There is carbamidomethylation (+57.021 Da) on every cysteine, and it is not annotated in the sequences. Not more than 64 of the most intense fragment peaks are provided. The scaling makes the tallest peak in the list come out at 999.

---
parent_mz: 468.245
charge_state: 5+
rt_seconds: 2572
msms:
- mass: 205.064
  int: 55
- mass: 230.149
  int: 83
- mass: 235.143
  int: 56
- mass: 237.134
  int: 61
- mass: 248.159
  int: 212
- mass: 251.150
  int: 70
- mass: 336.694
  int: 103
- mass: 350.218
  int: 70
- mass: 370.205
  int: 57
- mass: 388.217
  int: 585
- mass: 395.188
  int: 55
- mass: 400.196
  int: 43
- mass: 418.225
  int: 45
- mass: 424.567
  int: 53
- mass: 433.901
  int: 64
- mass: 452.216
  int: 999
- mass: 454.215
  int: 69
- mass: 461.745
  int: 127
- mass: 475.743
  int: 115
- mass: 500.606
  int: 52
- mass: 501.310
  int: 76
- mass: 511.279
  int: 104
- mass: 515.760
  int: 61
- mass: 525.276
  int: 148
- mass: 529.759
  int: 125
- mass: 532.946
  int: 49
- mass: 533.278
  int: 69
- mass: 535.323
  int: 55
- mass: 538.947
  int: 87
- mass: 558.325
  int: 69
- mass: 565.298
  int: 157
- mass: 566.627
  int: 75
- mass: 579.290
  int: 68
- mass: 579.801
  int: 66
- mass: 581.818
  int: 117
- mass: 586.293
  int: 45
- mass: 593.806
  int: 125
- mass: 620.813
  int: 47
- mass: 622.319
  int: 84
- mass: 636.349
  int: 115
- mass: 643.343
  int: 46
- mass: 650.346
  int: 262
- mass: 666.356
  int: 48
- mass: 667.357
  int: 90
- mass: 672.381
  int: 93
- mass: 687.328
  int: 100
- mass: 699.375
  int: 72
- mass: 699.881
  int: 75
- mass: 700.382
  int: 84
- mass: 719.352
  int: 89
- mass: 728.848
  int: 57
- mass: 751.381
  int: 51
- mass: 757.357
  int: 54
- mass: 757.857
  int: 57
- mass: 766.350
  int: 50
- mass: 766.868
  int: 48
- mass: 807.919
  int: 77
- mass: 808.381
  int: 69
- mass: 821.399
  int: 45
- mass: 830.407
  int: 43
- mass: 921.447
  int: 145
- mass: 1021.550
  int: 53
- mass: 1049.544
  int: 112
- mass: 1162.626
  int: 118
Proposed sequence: IKADRDNHVLHVTDTGIGM(ox)TK 99%
Molecular formula: C98H165N31O33S | Theoretical neutral mass: 2336.1907 Da | Share of listed intensity explained: 58% | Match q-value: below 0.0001 | Protein match: HSP90B (MEDL_30204, A0A8S3S5L7) | Protein positions: 138-158 | Taxon: Mytilus edulis | Neutral mass: 2336.189 Da
Annotation: 205.064 is internal GM(ox) | 230.149 is y2-H2O | 237.134 is internal HV | 248.159 is y2 | 251.150 is internal LH | 350.218 is internal HVL | 388.217 is b10+++ | 433.901 is b11+++ | 452.216 is y4 | 475.743 is b8++ | 500.606 is b13+++ | 525.276 is b9++ | 538.947 is b14+++ | 558.325 is y6-CH4SO | 565.298 is y5 | 581.818 is b10++ | 622.319 is y6 | 650.346 is b11++ | 699.375 is b6 | 699.881 is b12++ | 700.382 is b12++ 13C | 807.919 is b14++ | 1021.550 is a9 | 1049.544 is b9 | 1162.626 is b10

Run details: The sample originates from Mytilus edulis. Recorded for this sample: material: digestive gland mitochondria; extract: phosphoprotein enrichment; treatment: hypoxia-reoxygenation (10 min anoxia, 15 min reoxygenation). The digest was prepared with trypsin. MS used: Q Exactive.